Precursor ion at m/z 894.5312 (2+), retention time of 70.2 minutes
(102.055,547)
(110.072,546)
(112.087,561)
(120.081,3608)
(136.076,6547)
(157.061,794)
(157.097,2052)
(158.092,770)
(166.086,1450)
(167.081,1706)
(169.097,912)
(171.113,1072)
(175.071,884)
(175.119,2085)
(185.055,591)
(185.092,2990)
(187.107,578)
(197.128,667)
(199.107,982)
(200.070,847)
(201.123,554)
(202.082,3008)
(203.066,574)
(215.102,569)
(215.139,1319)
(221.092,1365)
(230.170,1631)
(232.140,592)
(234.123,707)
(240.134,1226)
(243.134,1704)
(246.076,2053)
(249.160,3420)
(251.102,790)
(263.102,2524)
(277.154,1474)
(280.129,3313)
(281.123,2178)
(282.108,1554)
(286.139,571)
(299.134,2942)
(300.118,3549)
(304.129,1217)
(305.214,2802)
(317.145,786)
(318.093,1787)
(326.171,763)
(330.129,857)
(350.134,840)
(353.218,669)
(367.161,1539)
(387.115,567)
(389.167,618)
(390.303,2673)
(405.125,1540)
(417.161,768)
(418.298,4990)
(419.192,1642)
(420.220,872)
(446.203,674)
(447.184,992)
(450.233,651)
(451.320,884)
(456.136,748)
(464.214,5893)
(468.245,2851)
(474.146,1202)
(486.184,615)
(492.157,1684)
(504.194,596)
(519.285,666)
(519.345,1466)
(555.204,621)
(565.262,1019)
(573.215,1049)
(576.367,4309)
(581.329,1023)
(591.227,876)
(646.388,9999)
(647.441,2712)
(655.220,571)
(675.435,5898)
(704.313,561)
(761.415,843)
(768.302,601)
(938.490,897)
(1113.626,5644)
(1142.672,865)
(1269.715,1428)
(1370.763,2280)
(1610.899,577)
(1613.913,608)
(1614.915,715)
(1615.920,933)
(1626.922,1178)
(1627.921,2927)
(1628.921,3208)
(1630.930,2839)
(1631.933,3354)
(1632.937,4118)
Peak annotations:
| m/z | ion |
|---|---|
| 112.087 | immonium R-NH3 |
| 158.092 | y1-NH3 |
| 175.119 | y1 |
| 232.140 | y2 |
| 240.134 | int PAA |
| 305.214 | whole tag |
| 353.218 | int PAAL |
| 390.303 | a1 |
| 418.298 | b1 |
| 420.220 | y4 |
| 468.245 | int PAALD |
| 519.345 | b2 |
| 576.367 | b3 |
| 581.329 | int PAALDL |
| 646.388 | y6 |
| 647.441 | a4 |
| 675.435 | b4 |
| 761.415 | y7 |
| 1113.626 | y11 |
| 1142.672 | b9 |
| 1269.715 | y13 |
| 1370.763 | y14 |
Putative peptide: (+304.21)-LTGVPAALDLITSGR (confident, 99%)
Modified residues: a TMTpro tag on the N-terminus
Molecular formula: C73[13C]7H139N19[15N]2O24
Theoretical neutral mass: 1787.0477 Da
Error: +0.1 ppm
Intensity explained: 33%
Bonds covered: 9 of 14
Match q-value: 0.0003
Protein's organism: Homo sapiens
Precursor neutral mass: 1787.048 Da
Stretches of unproven order: P5-L8, T12-S13

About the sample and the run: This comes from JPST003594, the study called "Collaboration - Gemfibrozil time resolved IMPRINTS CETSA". The material is from Homo sapiens. Recorded for this sample: strain: PC3; fraction: 18. Peptides were generated by digestion with trypsin. MS/MS on Q Exactive, fragmentation by HCD.